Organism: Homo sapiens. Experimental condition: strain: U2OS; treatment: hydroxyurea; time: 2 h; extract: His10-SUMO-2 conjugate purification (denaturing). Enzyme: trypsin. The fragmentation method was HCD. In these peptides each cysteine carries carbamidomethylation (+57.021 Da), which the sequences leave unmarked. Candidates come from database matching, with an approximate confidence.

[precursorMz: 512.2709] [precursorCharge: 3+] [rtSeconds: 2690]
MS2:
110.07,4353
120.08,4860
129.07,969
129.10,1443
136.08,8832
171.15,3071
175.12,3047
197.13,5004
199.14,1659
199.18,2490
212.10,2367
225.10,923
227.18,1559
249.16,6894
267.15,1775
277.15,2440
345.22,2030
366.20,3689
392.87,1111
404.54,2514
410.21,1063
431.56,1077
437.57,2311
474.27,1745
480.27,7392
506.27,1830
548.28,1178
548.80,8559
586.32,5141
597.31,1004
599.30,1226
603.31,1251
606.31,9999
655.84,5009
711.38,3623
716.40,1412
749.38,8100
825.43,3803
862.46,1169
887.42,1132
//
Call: [Gln->pyro-Glu]-QIVDHSRLEEGIR (confidence 99%)
Mods: cyclisation to pyroglutamate on the N-terminus | Error: +0.6 ppm | Backbone bonds with an ion: 9 of 12 | Protein: Zinc finger and BTB domain-containing protein 25 (ZBTB25, P24278) | Location: 88-100 | Neutral mass: 1533.791 Da
Interpreted peaks:
110.07: H immonium
175.12: y1+
197.13: a2+
225.10: int. HS
345.22: y3+
404.54: y10+++
410.21: b7++
437.57: y11+++
474.27: y4+
480.27: y8++
506.27: precursor-H2O+++
548.80: y9++
597.31: y10-H2O++
603.31: y5+
606.31: y10++
655.84: y11++
716.40: y6+